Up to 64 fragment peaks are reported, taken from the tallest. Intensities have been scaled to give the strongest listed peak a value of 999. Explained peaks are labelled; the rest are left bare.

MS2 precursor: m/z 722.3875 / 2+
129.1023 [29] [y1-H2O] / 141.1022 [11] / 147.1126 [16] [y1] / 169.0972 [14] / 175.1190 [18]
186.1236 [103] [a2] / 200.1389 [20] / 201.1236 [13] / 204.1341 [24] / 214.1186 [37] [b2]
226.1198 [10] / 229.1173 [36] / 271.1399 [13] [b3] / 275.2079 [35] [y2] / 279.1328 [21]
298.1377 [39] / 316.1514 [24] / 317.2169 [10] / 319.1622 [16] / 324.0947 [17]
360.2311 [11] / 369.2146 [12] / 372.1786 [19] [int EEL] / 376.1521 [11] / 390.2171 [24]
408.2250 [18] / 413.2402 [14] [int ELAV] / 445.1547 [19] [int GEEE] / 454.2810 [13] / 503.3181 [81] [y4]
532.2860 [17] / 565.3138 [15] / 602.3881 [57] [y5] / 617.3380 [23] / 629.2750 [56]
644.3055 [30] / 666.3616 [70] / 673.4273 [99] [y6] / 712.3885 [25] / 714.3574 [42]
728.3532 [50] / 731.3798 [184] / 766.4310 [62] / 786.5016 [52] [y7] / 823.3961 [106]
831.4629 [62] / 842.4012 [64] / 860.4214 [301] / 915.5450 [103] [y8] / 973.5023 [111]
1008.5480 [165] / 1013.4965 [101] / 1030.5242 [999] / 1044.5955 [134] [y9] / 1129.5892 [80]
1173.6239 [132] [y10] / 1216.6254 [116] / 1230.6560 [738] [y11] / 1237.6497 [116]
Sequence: NVGEEELAVLDKK
How sure: 0.99
Lower-ranked matches: n/a
Modifications: none; Elemental formula: C62H106N16O23; Cleavages seen: 10 of 12; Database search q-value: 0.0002; Order not fixed by the main ion series: N1-V2, L10-D11

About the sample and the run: The sample comes from Polytomella sp. SAG 198.80. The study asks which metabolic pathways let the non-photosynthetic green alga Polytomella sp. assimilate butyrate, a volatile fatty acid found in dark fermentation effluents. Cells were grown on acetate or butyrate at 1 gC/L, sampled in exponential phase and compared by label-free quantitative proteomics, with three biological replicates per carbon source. Enzymatic digestion was performed using trypsin. Instrument for these spectra: Q Exactive HF.